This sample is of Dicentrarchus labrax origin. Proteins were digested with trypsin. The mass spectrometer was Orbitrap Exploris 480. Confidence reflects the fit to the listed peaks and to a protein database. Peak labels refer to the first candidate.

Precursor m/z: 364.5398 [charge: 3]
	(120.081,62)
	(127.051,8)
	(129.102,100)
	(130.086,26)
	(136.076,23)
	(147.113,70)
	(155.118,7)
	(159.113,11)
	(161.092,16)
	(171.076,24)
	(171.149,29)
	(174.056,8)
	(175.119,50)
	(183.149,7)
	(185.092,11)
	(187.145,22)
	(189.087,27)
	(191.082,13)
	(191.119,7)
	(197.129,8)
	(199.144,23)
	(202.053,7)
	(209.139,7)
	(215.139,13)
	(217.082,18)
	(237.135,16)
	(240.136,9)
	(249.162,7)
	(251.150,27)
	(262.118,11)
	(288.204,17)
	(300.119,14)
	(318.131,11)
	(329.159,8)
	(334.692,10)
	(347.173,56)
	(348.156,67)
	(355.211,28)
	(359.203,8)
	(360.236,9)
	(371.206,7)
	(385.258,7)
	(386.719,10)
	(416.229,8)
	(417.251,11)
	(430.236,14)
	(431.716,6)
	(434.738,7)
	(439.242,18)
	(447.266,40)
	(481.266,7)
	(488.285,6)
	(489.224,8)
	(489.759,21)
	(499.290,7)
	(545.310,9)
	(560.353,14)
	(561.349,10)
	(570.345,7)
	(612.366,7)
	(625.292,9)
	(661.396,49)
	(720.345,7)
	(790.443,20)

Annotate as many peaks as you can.
- y1, 175.119
- y3, 360.236
- y4, 447.266
- y5, 560.353
- y6, 661.396
- y7, 790.443
- y8++, 439.242
- y9++, 489.759
- b2, 215.139
- y4-NH3, 430.236
- y7-H2O++, 386.719
- b2-H2O, 197.129
- a2, 187.145
- internal TSE-H2O, 300.119
- internal TSE, 318.131

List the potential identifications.
ITSETISGKR
Posterior probability: 99%